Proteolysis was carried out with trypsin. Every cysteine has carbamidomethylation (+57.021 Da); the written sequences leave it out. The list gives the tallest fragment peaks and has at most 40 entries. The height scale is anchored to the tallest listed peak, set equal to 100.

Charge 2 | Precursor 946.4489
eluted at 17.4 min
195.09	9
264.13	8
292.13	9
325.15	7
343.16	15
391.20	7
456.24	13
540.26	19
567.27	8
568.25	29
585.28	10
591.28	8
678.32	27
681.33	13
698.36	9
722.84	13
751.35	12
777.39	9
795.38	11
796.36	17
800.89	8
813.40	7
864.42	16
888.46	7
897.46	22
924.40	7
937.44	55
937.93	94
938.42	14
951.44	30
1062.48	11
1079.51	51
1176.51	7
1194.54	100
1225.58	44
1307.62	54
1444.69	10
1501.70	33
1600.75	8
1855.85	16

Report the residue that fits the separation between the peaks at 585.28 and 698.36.
The step is 113.08; leucine or isoleucine (L/I) has residue mass 113.08 and matches it.

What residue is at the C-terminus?
Arginine, written R.

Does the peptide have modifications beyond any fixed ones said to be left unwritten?
No, there is none to report.

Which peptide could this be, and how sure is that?
QYVGHIDQSSVSSSGQGR (almost certain, 99%)

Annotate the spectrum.
1194.54 [y12], 937.93 [precursor-NH3++], 937.44 [precursor-H2O++], 1307.62 [y13], 1079.51 [y11], 1501.70 [y15], 951.44 [y10], 568.25 [b5-NH3], 678.32 [y7], 540.26 [y11++], 796.36 [b7-NH3], 864.42 [y9], 681.33 [b6-NH3], 722.84 [y14++], 751.35 [y15++], 795.38 [b7-H2O], 1062.48 [y11-NH3], 1444.69 [y14], 585.28 [b5], 195.09 [int(GH)], 777.39 [y8], 698.36 [b6], 292.13 [b2], 591.28 [y6], 800.89 [y16++], 1600.75 [y16], 264.13 [a2], 567.27 [b5-H2O], 391.20 [b3], 813.40 [b7], 1176.51 [y12-H2O]